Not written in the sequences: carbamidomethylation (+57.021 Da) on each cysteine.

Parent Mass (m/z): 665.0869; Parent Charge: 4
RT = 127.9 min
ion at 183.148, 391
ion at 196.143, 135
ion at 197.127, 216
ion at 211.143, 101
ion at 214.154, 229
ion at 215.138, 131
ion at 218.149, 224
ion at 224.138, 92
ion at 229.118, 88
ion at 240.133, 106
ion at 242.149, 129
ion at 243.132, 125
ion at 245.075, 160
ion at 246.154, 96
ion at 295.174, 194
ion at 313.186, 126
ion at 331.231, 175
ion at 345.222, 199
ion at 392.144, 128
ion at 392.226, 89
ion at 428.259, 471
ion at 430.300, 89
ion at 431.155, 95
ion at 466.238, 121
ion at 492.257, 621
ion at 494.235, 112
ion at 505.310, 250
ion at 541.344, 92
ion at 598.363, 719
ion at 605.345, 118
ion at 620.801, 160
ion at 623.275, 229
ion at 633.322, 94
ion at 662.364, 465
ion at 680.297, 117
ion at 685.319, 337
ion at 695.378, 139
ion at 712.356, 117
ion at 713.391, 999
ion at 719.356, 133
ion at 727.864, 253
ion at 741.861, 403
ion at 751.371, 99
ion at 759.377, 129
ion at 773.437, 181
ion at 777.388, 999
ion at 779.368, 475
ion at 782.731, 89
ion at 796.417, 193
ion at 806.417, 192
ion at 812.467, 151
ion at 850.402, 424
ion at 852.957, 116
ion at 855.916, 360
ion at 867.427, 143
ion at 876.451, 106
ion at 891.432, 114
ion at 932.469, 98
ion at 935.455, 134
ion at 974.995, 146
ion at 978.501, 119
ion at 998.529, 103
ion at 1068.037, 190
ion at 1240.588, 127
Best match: IENHEGVAKFDEILDAVDGIM[+15.9949]VAR
Estimated confidence: 99%
Modifications: oxidation on M21
Calculated mass: 2656.3167 Da
Mass error: +0.7 ppm
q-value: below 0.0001
Protein match: Pyruvate kinase (MEDL_53070, A0A8S3U4G4)
Protein's organism: Mytilus edulis
Measured neutral mass: 2656.318 Da
Peaks accounted for: a2 = 215.138 | int(LD) = 229.118 | b2 = 243.132 | int(DE) = 245.075 | y2 = 246.154 | y3 = 345.222 | int(FDE) = 392.144 | y4-CH4SO = 428.259 | a4 = 466.238 | y4 = 492.257 | b4 = 494.235 | y5-CH4SO = 541.344 | y6-CH4SO = 598.363 | y5 = 605.345 | b11 2+ = 620.801 | b5 = 623.275 | y6 = 662.364 | b6 = 680.297 | b12 2+ = 685.319 | y7-CH4SO = 713.391 | b13 2+ = 741.861 | a7 = 751.371 | y7-H2O = 759.377 | y7 = 777.388 | b7 = 779.368 | b8 = 850.402 | b15 2+ = 855.916 | y8 = 876.451 | b16 2+ = 891.432 | b9 = 978.501 | b11 = 1240.588
Likely also present: QLAPIWDELGEKFNDKDDIVIAK [z=4] - y2 = 218.149 | b2 = 242.149 | b3 = 313.186 | y3 = 331.231 | y4 = 430.300 | y7 = 773.437

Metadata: The sample was sourced from Mytilus edulis. Conditions of this sample: material: digestive gland mitochondria; extract: phosphoprotein enrichment; treatment: normoxic control. Protease: trypsin. Spectra from Q Exactive.